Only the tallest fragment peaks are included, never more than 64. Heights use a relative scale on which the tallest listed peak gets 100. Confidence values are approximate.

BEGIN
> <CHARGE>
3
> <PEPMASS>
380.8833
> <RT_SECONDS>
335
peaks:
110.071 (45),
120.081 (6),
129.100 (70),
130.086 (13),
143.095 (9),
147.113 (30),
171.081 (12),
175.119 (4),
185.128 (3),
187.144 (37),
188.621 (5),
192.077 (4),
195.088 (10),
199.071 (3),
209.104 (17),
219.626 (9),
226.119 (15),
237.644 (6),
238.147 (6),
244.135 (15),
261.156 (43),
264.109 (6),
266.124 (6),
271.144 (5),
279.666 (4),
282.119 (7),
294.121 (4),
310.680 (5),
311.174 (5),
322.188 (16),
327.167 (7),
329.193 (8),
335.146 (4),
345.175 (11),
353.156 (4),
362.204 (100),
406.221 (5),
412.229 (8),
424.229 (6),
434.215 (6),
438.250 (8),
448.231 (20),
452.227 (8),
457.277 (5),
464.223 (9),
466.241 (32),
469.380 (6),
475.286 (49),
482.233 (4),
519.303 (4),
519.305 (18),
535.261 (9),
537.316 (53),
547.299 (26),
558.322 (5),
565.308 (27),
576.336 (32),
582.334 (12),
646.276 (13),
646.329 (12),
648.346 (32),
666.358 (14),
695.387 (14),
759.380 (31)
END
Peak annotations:
147.113: y1+
261.156: y2+
362.204: y3+
475.286: y4+
238.147: y4++
576.336: y5+
185.128: b2+
322.188: b3+
466.241: b5+
565.308: b6+
666.358: b7+
130.086: y1-NH3+
345.175: y3-NH3+
457.277: y4-H2O+
558.322: y5-H2O+
279.666: y5-H2O++
448.231: b5-H2O+
547.299: b6-H2O+
648.346: b7-H2O+
537.316: a6+
195.088: int(HG)
209.104: int(AH)
264.109: int(HGS-H2O)
266.124: int(AHG)
282.119: int(HGS)
353.156: int(AHGS)
110.071: Imm-H
Candidate peptides:
  IAHGSVTITNK (99%)
Chemical formula: C49H85N15O16; Calculated monoisotopic mass: 1139.6299 Da; Mass error: -1.6 ppm; Explained intensity: 60%; Neutral mass: 1139.628 Da

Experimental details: Protein digestion was performed with trypsin.